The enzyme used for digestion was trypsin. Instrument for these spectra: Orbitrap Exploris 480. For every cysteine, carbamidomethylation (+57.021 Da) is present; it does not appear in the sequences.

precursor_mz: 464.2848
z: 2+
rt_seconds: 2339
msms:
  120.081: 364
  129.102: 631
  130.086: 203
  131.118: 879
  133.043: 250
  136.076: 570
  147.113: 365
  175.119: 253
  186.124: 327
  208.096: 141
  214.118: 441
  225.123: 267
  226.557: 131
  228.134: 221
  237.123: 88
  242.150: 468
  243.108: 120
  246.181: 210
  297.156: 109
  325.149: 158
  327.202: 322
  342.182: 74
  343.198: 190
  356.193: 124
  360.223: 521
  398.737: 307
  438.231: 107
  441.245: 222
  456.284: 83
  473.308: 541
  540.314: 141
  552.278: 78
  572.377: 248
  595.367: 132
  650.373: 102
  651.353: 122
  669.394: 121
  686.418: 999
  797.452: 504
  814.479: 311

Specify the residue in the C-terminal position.
It is lysine (K).

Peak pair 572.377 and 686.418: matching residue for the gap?
The separation is 114.041, consistent with asparagine (N) at residue mass 114.043.

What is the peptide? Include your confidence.
1. IQNVLNVK	0.99

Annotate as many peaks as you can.
147.113,y1+
246.181,y2+
360.223,y3+
473.308,y4+
572.377,y5+
686.418,y6+
814.479,y7+
242.150,b2+
356.193,b3+
129.102,y1-H2O+
130.086,y1-NH3+
343.198,y3-NH3+
456.284,y4-NH3+
669.394,y6-NH3+
797.452,y7-NH3+
225.123,b2-NH3+
438.231,b4-NH3+
186.124,internal NV-CO
214.118,internal NV
228.134,internal LN
243.108,internal QN
327.202,internal NVL
441.245,internal NVLN

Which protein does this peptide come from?
Alanine--tRNA ligase (alaS, H9U9P0), residues 256 to 263.